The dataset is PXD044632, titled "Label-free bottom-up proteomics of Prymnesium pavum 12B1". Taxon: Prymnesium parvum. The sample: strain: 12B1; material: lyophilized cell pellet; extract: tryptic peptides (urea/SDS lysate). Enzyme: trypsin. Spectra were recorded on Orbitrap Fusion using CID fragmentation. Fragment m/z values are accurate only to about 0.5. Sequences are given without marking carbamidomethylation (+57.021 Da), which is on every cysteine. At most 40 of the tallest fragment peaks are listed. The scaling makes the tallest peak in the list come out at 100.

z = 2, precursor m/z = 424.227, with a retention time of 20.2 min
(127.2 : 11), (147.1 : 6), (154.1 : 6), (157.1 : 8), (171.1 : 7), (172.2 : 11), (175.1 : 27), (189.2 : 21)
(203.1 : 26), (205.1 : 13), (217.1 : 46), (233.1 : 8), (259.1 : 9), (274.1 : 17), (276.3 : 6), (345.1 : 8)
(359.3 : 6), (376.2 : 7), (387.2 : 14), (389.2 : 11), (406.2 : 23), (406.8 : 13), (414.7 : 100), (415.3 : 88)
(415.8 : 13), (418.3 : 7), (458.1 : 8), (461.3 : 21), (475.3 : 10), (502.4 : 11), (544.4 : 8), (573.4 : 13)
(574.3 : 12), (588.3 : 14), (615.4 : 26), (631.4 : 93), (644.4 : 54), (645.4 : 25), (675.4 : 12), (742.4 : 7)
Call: SEGLTVNK
Certainty: 95%
Modifications: none; Theoretical neutral mass: 846.4447 Da; Intensity explained: 41%; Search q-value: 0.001; Taxon: Prymnesium parvum; Measured neutral mass: 846.439 Da; Residues the ladder does not order: S1-E2, T5-N7
Fragment ions: 414.7 (p-H2O++); 631.4 (y6); 217.1 (b2); 189.2 (a2); 461.3 (y4); 274.1 (b3); 387.2 (b4); 574.3 (y5); 742.4 (y7-H2O); 147.1 (y1)